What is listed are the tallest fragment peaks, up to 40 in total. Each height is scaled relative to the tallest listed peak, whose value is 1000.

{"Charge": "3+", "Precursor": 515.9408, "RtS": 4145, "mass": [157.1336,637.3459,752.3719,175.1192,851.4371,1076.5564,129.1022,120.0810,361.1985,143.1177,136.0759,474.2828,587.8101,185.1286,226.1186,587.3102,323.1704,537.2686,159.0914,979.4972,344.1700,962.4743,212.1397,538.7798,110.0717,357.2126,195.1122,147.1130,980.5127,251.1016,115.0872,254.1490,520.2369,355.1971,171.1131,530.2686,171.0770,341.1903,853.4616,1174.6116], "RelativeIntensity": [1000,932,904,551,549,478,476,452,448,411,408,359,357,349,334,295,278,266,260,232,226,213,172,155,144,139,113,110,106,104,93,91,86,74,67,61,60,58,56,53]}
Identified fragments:
157.1336 → a2+
637.3459 → y4+
752.3719 → y5+
175.1192 → y1+
851.4371 → y6+
1076.5564 → y8+
361.1985 → y2+
136.0759 → immonium Y
474.2828 → y3+
587.8101 → y9++ iso1
185.1286 → b2+
226.1186 → internal PQ
587.3102 → y9++
323.1704 → internal PPQ
537.2686 → internal PPQVD
159.0914 → immonium W
979.4972 → y7+
344.1700 → y2-NH3+
962.4743 → y7-NH3+
538.7798 → y8++
195.1122 → internal PP
254.1490 → b3-H2O+
355.1971 → b4-H2O+
530.2686 → y8-NH3++
What it could be:
1. ALSTPPQVDYIWR (0.99)
Formula: C72H108N18O20
Error: +1.2 ppm
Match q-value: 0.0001
Order taken from the database: A1-L2, S3-T4

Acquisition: This one is from Arabidopsis thaliana. Sample conditions: strain: Col-0; material: roots; treatment: naphthyl acetic acid; dose: 5 µM; time: 3 days after treatment (17 days growth); medium: 0.3x Murashige and Skoog, 1% sucrose, liquid; extract: anti-GFP co-immunoprecipitation of crosslinked microsomes. Cleaved with trypsin. Mass spectrometer: Q Exactive.